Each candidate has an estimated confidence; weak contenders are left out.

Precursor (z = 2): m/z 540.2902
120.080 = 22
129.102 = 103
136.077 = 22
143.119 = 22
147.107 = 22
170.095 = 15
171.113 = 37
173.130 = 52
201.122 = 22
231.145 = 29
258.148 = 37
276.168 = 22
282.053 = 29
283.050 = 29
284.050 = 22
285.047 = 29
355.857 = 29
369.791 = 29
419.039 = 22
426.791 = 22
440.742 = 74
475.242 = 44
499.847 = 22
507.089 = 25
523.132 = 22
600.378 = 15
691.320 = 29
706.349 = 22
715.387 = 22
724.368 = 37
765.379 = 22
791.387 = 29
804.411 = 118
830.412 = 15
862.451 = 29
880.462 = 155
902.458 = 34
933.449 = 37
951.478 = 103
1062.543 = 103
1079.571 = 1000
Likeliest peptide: KFLSEGEAAK
ID confidence: very strong
PTMs: none | Elemental formula: C48H78N12O16 | Mass error: -0.0 ppm | Cleavages seen: 6 of 9 | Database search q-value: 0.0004 | Measured neutral mass: 1078.566 Da
Matched peaks: [(475.242, "y5"), (691.320, "y7"), (804.411, "y8"), (951.478, "y9"), (276.168, "b2"), (791.387, "b7"), (933.449, "b9"), (129.102, "y1-18"), (201.122, "y2-17"), (1079.571, "p"), (120.080, "imm. F")]

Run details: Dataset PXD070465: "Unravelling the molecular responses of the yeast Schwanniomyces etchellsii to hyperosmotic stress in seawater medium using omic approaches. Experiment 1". Recorded for this sample: organism: Schwanniomyces etchellsii; strain: CECT 11406; material: yeast cells. The proteins were cleaved with trypsin. The peptides were measured on TripleTOF 6600+.